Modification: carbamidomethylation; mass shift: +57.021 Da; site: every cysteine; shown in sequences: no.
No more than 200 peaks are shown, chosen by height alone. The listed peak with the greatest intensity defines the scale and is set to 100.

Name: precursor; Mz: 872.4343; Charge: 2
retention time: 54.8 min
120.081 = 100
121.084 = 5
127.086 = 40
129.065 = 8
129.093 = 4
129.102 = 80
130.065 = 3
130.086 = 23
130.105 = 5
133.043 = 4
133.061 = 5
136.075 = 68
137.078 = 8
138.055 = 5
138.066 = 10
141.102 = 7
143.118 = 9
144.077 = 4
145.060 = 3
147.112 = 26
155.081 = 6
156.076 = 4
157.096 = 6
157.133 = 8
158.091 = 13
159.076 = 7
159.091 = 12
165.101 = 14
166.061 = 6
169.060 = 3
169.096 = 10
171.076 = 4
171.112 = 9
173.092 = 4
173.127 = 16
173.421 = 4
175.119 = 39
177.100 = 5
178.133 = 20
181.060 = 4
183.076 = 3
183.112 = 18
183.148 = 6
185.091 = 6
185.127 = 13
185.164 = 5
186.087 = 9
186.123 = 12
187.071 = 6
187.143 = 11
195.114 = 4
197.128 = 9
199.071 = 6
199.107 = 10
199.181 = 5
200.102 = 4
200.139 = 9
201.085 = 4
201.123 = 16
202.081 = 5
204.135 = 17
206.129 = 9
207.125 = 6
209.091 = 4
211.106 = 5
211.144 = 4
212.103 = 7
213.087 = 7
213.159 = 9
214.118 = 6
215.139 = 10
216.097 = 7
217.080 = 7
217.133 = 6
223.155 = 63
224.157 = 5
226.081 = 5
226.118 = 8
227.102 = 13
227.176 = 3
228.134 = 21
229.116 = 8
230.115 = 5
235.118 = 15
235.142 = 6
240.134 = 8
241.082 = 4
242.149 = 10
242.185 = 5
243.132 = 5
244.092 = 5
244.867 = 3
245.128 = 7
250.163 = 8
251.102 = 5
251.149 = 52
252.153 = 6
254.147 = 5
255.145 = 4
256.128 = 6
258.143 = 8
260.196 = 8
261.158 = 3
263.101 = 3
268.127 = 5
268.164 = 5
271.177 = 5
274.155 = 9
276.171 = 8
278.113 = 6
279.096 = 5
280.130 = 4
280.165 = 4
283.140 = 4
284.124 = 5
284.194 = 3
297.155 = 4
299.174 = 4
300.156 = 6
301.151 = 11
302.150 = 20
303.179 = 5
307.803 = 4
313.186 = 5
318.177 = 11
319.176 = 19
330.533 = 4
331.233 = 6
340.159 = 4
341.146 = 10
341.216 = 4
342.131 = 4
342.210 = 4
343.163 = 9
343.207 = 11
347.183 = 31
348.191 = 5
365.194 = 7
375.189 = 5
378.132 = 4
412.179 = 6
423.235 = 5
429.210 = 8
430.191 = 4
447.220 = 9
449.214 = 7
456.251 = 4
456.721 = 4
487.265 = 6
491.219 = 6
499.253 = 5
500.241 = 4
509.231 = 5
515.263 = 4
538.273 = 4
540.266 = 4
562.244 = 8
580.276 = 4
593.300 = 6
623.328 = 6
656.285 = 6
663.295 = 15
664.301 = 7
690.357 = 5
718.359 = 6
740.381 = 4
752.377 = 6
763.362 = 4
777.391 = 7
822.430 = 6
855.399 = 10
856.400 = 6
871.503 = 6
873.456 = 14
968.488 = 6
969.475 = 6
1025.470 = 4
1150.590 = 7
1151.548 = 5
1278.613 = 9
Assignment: HLNLDFDLITDENGK (0.99)
Modifications: none
Monoisotopic mass: 1742.8475 Da
Precursor mass error: +3.7 ppm
Matched intensity: 33%
Bond coverage: 12 of 14
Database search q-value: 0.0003
Measured neutral mass: 1742.854 Da
Identified fragments:
- F immonium, 120.081
- F immonium 13C, 121.084
- y1-H2O, 129.102
- y1-NH3, 130.086
- y1-H2O 13C, 130.105
- y1, 147.112
- y2-H2O, 186.123
- y2, 204.135
- a2, 223.155
- a2 13C, 224.157
- b2, 251.149
- b2 13C, 252.153
- y3-NH3, 301.151
- y3, 318.177
- internal-LNL, 341.216
- internal-NLD, 343.163
- b3-H2O, 347.183
- b3, 365.194
- internal-DFD, 378.132
- y4-H2O, 429.210
- y4-NH3, 430.191
- y4, 447.220
- y5, 562.244
- b5, 593.300
- y6, 663.295
- y6 13C, 664.301
- b6, 740.381
- b7, 855.399
- b7 13C, 856.400
- b8, 968.488
- y10, 1151.548

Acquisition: Protein digestion was performed with trypsin. Precursors were fragmented using HCD.